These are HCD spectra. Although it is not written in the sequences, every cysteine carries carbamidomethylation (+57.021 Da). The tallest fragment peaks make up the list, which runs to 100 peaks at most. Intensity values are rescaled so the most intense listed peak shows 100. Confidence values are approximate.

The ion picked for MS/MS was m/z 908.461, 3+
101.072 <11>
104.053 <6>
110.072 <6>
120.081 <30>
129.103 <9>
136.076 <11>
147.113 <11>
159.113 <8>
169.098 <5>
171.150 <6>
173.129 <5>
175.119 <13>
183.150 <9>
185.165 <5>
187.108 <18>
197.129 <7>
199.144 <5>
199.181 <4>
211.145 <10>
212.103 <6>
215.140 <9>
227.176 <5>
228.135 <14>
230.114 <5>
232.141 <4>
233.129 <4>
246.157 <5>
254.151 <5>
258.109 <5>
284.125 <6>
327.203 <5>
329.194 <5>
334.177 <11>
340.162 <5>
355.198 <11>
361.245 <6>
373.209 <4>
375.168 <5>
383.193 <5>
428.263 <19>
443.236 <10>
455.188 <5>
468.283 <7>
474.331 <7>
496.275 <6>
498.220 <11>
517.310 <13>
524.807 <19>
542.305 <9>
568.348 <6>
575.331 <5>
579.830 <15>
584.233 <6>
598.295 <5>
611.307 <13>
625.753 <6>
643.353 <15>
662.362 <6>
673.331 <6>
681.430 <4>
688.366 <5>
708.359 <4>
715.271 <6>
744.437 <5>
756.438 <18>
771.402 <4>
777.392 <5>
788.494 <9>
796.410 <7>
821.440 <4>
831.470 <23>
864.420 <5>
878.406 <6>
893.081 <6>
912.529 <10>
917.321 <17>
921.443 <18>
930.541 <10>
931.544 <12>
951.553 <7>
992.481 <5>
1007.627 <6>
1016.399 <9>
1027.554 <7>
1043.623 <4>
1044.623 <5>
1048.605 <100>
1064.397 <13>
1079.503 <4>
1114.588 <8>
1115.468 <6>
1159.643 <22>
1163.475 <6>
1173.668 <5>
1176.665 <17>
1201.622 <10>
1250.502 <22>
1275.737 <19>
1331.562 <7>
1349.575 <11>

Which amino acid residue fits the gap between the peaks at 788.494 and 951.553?
They sit 163.059 apart, and that matches tyrosine (Y) (residue mass 163.063).

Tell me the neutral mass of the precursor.
The calculation (m/z − 1.00728) × 3 returns 2722.361 Da.

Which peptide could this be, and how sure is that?
SVFPNQDEMSDVVVQPYNSLLTLK
Conf.: 99%
Other candidates: none

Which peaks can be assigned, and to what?
101.072 -> immonium Q; 104.053 -> immonium M; 120.081 -> immonium F; 129.103 -> y1-H2O; 136.076 -> immonium Y; 147.113 -> y1; 159.113 -> a2; 169.098 -> b2-H2O; 187.108 -> b2; 327.203 -> int(VVQ); 334.177 -> b3; 340.162 -> int(PNQ); 361.245 -> y3; 375.168 -> int(PYN); 455.188 -> int(PNQD); 474.331 -> y4; 524.807 -> y9^2; 579.830 -> y10-H2O^2; 584.233 -> int(PNQDE); 673.331 -> b6; 688.366 -> int(PYNSLL); 715.271 -> int(PNQDEM); 788.494 -> y7; 951.553 -> y8; 1048.605 -> y9; 1159.643 -> y10-NH3; 1176.665 -> y10; 1250.502 -> b11; 1275.737 -> y11; 1331.562 -> b12-H2O; 1349.575 -> b12